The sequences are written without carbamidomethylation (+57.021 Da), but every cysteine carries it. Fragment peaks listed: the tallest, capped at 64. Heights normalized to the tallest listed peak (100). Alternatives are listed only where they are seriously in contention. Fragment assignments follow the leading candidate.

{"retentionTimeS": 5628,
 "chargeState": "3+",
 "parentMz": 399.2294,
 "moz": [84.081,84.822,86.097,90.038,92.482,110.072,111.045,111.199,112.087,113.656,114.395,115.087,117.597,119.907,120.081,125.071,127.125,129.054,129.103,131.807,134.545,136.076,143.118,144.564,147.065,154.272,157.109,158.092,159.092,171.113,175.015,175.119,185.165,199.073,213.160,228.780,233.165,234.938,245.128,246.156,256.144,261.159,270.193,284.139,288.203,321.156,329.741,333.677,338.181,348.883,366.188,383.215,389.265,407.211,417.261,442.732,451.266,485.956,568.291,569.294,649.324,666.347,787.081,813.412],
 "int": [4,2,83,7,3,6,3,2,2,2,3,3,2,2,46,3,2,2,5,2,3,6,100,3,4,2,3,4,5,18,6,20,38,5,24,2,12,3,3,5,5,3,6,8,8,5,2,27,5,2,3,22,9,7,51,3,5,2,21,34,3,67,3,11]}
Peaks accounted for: 86.097 imm. L/I, 110.072 imm. H, 112.087 imm. R-NH3, 120.081 imm. F, 143.118 a2, 157.109 y1-H2O, 158.092 y1-NH3, 159.092 imm. W, 171.113 b2, 175.119 y1, 185.165 int. IV-CO, 213.160 int. IV, 233.165 int. LF-CO, 245.128 int. FP, 246.156 y2, 256.144 int. PW-CO, 261.159 int. LF, 284.139 int. PW, 333.677 y5 2+, 366.188 y3-NH3, 383.215 y3, 407.211 y6 2+, 569.294 y4, 649.324 y5-NH3, 666.347 y5, 813.412 y6
Top hit: GIVLFPWHAR, 99%
Modifications: none; Elemental formula: C59H86N16O11; Monoisotopic mass: 1194.6662 Da; Bonds covered: 7 of 9; Taxon: Dicentrarchus labrax; Observed mass: 1194.666 Da

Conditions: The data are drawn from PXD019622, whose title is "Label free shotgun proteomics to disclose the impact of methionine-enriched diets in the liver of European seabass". Derived from Dicentrarchus labrax. The sample: material: liver; time: 85 days of feeding. Proteolysis was carried out with trypsin. MS used: Q Exactive.